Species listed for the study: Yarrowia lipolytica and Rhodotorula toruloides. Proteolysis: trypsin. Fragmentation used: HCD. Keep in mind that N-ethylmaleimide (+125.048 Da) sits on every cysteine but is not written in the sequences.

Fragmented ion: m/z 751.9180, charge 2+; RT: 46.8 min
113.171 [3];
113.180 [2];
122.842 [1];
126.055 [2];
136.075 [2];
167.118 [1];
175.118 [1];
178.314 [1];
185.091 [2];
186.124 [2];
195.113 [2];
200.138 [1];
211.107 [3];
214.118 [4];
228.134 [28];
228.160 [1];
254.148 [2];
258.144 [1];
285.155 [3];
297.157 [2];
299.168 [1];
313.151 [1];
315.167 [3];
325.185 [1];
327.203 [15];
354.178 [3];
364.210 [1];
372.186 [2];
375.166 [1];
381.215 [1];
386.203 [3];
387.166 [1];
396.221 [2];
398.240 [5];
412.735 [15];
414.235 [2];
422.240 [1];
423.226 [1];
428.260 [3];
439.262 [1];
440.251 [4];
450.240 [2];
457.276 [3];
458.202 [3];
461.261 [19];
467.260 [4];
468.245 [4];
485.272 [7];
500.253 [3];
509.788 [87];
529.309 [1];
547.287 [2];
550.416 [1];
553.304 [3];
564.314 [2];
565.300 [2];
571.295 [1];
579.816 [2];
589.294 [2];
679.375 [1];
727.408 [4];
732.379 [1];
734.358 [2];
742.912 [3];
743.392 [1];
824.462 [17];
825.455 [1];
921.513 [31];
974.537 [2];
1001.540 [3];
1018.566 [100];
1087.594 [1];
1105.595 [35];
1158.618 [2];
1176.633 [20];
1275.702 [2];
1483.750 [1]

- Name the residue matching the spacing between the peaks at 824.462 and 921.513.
  The spacing comes out at 97.051. That corresponds to proline (P), residue mass 97.053.

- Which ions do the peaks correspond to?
  y1 +R (175.118) | y4 +PGV (428.260) | y5 +T (529.309) | y7 +PT (727.408) | y7++ (364.210) | y8 +P (824.462) | y8++ (412.735) | y9 +P (921.513) | y9++ (461.261) | y10 +P (1018.566) | y10++ (509.788) | y11 +S (1105.595) | y11++ (553.304) | y12 +A (1176.633) | y13 +V (1275.702) | b2 +LN (228.134) | b3 +V (327.203) | b4 +A (398.240) | b5 +S (485.272) | b7 +PP (679.375) | b10 +PPT (974.537) | y10-NH3 (1001.540) | y11-H2O (1087.594) | y12-H2O (1158.618) | y12-H2O++ (579.816) | b2-NH3 (211.107) | b4-NH3 (381.215) | b5-H2O (467.260) | b5-NH3 (468.245) | b6-H2O (564.314) | b6-NH3 (565.300) | a2 (200.138) | a5 (457.276) | prec-H2O++ (742.912) | int PP-CO (167.118) | int SP (185.091) | int NV-CO (186.124) | int PP (195.113) | int NV (214.118) | int PGV (254.148) | int VAS (258.144) | int NVA (285.155) | int NVAS (372.186)

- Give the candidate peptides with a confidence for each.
  LNVASPPPPTTPGVR
Conf.: 99%

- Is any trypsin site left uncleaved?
  It has none.

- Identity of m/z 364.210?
  That's y7++ at m/z 364.210, in other words the last 7 residues (PTTPGVR), charge 2+.

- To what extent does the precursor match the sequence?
  Theoretical m/z 751.9199; mass error -2.5 ppm.